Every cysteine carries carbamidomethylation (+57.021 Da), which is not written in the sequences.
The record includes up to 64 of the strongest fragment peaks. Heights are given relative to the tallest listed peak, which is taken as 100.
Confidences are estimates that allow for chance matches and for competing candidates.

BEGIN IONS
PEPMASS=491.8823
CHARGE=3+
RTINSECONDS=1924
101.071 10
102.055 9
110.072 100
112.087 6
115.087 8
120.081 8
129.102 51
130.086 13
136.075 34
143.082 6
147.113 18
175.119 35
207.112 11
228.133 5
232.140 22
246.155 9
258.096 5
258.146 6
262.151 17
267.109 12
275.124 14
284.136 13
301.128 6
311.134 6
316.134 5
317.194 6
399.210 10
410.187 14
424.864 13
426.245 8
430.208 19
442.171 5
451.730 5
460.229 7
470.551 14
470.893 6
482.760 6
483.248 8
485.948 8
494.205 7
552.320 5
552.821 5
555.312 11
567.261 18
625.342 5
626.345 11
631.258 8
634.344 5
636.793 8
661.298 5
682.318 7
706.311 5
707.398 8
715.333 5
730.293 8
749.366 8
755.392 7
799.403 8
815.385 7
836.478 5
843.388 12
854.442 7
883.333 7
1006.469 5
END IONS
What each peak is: y1 = 175.119 | y2 = 232.140 | y4 = 494.205 | y5 = 631.258 | y5 2+ = 316.134 | b2 = 275.124 | b5 = 730.293 | b6 = 843.388 | y5-CH4SO = 567.261 | y5-CH4SO 2+ = 284.136 | y8-CH4SO = 1006.469 | a6 = 815.385 | p-CH4SO 3+ = 470.551 | immonium E = 102.055 | immonium H = 110.072 | immonium R-NH3 = 112.087 | immonium Y = 136.075
ID: HHEYYLHM(ox)DGR
Assignment confidence: firm, 99%
Modified residues: oxidation on M8
Molecular formula: C64H88N20O19S
Intensity explained: 43%
Cleavages seen: 6 of 10
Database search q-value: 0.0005
Measured neutral mass: 1472.625 Da
Order not shown by the fragments: E3-Y5, M8-D9

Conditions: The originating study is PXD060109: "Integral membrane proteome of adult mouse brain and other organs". Sample origin: Mus musculus. Experimental condition: genotype: wild type; material: lung; extract: integral membrane fraction (carbonate-extracted); time: adult. Proteolysis was carried out with trypsin.